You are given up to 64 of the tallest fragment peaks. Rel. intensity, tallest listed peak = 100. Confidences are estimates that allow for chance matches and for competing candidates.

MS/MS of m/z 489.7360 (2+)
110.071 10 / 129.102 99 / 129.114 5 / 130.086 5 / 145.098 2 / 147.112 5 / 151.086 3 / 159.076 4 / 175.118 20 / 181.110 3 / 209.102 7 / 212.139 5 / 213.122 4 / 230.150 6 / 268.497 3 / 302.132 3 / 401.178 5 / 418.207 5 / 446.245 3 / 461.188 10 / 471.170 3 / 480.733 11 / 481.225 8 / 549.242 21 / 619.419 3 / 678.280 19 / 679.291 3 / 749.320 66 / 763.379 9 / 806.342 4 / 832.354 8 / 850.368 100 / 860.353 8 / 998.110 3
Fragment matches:
175.118	y1
418.207	y3
549.242	y4
678.280	y5
749.320	y6
850.368	y7
230.150	b2
401.178	y3-17
832.354	y7-18
212.139	b2-18
213.122	b2-17
480.733	prec-18^2+
481.225	prec-17^2+
302.132	int TAE
129.114	imm. R
Proposed peptides:
1. KTAEMNER: 0.99
Elemental formula: C38H67N13O15S | Theoretical neutral mass: 977.4600 Da | Error: -2.6 ppm | Bonds covered: 6 of 7 | Protein's organism: Homo sapiens | Observed mass: 977.457 Da

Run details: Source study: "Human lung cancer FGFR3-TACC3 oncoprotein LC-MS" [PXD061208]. Origin (species): Homo sapiens. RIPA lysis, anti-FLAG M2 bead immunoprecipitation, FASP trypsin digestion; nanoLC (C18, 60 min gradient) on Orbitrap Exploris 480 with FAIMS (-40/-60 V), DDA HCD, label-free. The sample: strain: A549; material: cell lysate immunoprecipitate; genotype: FGFR3 overexpression; extract: anti-FLAG immunoprecipitation. Peptides were produced with trypsin as the protease. Recorded with HCD fragmentation (instrument: Orbitrap Exploris 480).